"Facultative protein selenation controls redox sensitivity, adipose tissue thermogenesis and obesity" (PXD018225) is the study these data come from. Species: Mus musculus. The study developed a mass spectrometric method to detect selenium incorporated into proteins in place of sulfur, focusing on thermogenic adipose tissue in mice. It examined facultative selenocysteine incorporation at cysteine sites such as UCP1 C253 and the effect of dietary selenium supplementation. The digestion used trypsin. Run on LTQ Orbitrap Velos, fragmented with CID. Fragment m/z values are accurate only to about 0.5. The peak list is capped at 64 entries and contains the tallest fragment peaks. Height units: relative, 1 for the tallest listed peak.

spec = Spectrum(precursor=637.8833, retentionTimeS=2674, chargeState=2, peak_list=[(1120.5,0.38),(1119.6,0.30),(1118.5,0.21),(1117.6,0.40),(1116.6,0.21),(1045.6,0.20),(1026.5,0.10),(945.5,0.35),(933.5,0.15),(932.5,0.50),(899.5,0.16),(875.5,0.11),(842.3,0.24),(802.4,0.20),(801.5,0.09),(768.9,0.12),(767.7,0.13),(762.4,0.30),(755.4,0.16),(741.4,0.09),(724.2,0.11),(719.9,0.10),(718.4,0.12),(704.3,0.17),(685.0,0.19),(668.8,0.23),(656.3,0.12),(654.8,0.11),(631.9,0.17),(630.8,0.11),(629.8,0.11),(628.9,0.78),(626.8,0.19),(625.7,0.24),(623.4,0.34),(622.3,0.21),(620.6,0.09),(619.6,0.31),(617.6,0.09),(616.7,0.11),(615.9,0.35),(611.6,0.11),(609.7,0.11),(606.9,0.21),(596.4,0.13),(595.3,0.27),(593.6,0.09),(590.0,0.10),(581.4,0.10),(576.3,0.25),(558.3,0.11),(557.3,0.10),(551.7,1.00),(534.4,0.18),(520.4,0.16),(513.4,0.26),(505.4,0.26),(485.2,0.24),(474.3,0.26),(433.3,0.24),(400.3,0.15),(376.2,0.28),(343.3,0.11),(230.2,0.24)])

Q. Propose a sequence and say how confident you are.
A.
* [TMT6plex]-LGLC[Nethylmaleimide]GTK[TMT6plex] (confidence 98%)

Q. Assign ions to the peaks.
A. 343.3: b1, 376.2: y1, 400.3: b2, 485.2: a3, 513.4: b3, 534.4: y3, 628.9: precursor-H2O²⁺, 741.4: b4, 762.4: y4, 875.5: y5, 899.5: b6, 932.5: y6, 933.5: y6+i

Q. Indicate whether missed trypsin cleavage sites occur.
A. There are none.